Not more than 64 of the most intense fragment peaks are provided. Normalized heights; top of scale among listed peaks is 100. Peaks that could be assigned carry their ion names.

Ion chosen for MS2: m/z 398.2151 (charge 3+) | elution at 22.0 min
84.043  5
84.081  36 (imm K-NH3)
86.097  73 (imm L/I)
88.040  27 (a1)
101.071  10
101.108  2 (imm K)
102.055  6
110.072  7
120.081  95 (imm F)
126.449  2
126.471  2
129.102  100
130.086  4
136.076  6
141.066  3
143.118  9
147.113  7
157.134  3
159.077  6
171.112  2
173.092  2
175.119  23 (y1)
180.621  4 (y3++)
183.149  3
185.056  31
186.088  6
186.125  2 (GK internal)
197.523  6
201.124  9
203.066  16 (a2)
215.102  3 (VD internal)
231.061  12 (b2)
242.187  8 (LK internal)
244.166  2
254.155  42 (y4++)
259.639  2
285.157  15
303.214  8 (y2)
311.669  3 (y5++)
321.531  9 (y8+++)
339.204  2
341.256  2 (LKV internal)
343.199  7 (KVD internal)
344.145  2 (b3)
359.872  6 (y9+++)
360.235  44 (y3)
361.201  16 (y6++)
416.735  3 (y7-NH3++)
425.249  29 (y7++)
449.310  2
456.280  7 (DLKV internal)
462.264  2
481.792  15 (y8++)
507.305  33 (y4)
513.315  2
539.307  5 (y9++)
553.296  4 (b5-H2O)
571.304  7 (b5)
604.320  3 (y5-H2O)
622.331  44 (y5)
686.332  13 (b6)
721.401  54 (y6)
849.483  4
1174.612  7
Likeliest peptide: DDLKVDFGKR - confident, 99%
PTMs: none
Formula: C52H85N15O17
Monoisotopic mass: 1191.6248 Da
Mass error: -1.1 ppm
Share of listed intensity explained: 71%
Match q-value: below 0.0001
Source protein: SGT1 protein (SMACR_03192, A0A8S9A196)
Protein positions: 267-276

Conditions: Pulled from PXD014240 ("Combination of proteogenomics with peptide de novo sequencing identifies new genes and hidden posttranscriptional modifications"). Taxon: Sordaria macrospora. Sample conditions: strain: R19027 (wild type); genotype: wild type; genome: PRJNA391581; material: mycelium; time: 7 days; medium: BMM liquid medium; method: trypsin digestion, pH 8. Proteins were subjected to digestion with trypsin.